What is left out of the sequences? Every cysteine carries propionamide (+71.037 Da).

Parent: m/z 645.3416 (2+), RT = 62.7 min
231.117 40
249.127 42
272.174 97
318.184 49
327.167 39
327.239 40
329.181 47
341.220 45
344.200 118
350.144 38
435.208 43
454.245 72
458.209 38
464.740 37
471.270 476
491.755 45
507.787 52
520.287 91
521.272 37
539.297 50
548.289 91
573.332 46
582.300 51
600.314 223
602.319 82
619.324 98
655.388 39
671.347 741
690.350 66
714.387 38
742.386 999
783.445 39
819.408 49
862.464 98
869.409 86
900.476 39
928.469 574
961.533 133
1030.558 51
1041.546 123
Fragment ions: 471.270: y5, 600.314: y6, 671.347: y7, 742.386: y8, 928.469: y9, 464.740: y9++, 1041.546: y10, 521.272: y10++, 249.127: b2, 548.289: b4, 619.324: b5, 690.350: b6, 819.408: b7, 454.245: y5-NH3, 582.300: y6-H2O, 327.167: y7-H2O++, 231.117: b2-H2O, 344.200: b3-H2O, 458.209: int(WAAE)
Top hit: FTLWAAEPGAAR, probability 99%
Elemental formula: C60H88N16O16; Theoretical neutral mass: 1288.6564 Da; Error: +9.5 ppm; Bond coverage: 6 of 11; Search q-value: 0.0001; Protein: Alpha-1-syntrophin (SNTA1, Q13424); Protein positions: 431-442; Specificity: one end was not made by the enzyme

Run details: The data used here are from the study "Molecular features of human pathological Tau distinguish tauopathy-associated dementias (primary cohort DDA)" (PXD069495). The sample under study is from Homo sapiens. Conditions of this sample: material: cerebral cortex; clinical group: Alzheimer disease; extract: sarkosyl-insoluble fraction. Proteins were cut into peptides with trypsin. MS used: timsTOF Pro.